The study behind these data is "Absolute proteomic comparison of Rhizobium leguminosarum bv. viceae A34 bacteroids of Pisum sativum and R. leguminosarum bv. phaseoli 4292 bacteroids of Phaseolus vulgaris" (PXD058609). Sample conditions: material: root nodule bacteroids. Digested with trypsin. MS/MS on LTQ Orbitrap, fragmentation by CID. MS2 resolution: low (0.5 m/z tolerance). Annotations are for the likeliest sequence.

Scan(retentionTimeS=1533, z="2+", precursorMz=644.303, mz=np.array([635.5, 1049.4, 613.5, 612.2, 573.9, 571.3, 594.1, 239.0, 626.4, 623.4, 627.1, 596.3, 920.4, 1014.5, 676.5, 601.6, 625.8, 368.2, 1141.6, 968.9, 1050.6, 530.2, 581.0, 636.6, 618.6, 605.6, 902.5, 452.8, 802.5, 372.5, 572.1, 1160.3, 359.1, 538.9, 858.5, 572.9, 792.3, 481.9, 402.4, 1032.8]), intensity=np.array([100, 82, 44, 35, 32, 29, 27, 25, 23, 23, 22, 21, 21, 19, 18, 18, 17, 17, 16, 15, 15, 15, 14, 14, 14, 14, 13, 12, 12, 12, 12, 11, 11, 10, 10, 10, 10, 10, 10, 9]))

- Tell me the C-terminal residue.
  K, lysine.

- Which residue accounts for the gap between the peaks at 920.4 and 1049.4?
  A difference of 129.0 is observed; it matches glutamate (E), residue mass 129.0.

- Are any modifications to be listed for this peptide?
  No modification to report.

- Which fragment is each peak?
  b2 = 239.0; b3 = 368.2; b9²⁺ = 571.3; b5-H2O or y9²⁺ = 594.1; b5 = 612.2; p-H2O²⁺ = 635.5; y5 = 676.5; y7 = 920.4; y8 = 1049.4; y8 13C = 1050.6; b9 = 1141.6

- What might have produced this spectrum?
  THEEDYTHKK
Probability correct: 98%
Alternatives: none found

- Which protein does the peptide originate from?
  Elongation factor G (fusA, A0A4V6N1B1, Rhizobium leguminosarum), residues 494 to 503.

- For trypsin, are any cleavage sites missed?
  1: after K9.

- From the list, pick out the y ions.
  y5, y7 and y8.